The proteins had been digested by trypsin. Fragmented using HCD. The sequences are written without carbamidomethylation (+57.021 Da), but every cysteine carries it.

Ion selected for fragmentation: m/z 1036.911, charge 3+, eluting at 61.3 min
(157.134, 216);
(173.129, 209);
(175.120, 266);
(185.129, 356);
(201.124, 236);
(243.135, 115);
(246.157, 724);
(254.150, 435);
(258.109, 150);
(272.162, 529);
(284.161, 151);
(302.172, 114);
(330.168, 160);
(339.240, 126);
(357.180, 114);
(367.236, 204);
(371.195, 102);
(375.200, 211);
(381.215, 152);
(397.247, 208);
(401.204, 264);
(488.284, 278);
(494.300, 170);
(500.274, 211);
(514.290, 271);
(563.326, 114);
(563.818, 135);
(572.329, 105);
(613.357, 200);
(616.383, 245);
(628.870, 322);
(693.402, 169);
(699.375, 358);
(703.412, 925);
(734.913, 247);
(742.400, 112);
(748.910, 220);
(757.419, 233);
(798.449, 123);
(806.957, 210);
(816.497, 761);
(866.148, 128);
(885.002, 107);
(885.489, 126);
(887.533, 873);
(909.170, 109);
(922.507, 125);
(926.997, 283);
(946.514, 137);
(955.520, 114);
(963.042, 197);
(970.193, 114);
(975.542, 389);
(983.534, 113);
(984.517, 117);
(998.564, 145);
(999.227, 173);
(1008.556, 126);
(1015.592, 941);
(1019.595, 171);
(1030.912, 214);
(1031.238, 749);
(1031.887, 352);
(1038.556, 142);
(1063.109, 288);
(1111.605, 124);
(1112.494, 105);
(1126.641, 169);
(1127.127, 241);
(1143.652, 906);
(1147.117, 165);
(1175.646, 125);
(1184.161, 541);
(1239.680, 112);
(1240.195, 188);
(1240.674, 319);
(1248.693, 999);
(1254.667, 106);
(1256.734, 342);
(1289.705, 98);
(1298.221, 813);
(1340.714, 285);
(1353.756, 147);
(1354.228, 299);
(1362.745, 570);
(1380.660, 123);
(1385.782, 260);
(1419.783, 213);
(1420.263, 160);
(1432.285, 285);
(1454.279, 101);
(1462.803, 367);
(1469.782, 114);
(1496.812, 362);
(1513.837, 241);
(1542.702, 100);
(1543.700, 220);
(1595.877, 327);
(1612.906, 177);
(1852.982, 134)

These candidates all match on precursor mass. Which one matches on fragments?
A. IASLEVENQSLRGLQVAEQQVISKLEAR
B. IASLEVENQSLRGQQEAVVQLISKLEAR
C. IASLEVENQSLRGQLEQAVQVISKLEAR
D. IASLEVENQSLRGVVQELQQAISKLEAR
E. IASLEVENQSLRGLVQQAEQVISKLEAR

D, namely IASLEVENQSLRGVVQELQQAISKLEAR. How many b and y ions does each candidate match? 27 for A, 27 for B, 27 for C, 43 for D and 27 for E.

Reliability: firm
Labelled peaks: a2 at 157.134, int SL-CO at 173.129, y1 at 175.120, b2 at 185.129, int SL at 201.124, int LE at 243.135, y2 at 246.157, b3-H2O at 254.150, int QE at 258.109, b3 at 272.162, int SLE at 330.168, int VQE at 357.180, b4-H2O at 367.236, int QEL at 371.195, y3 at 375.200, int ASLE at 401.204, y4 at 488.284, b5 at 514.290, y10-H2O^2 at 563.326, y10-NH3^2 at 563.818, y10^2 at 572.329, b6 at 613.357, y5 at 616.383, y11^2 at 628.870, b13^2 at 699.375, y6 at 703.412, b7 at 742.400, b14^2 at 748.910, y13^2 at 757.419, b15^2 at 798.449, y14^2 at 806.957, y7 at 816.497, y16^2 at 885.002, y8 at 887.533, b17^2 at 926.997, b18^2 at 983.534, y9-NH3 at 998.564, y9 at 1015.592, y18^2 at 1019.595, precursor-H2O^3 at 1030.912, precursor-NH3^3 at 1031.238, b19-H2O^2 at 1038.556, y19^2 at 1063.109, b20^2 at 1111.605, y10 at 1143.652, b21^2 at 1147.117, y21-NH3^2 at 1175.646, y21^2 at 1184.161, y22-H2O^2 at 1239.680, y22^2 at 1248.693, y11 at 1256.734, y23-NH3^2 at 1289.705, y23^2 at 1298.221, b12 at 1340.714, y24-NH3^2 at 1354.228, y24^2 at 1362.745, y12 at 1385.782, b26^2 at 1432.285, y26-NH3^2 at 1454.279, y26^2 at 1462.803, b14 at 1496.812, y13 at 1513.837, b15 at 1595.877, y14 at 1612.906, b17 at 1852.982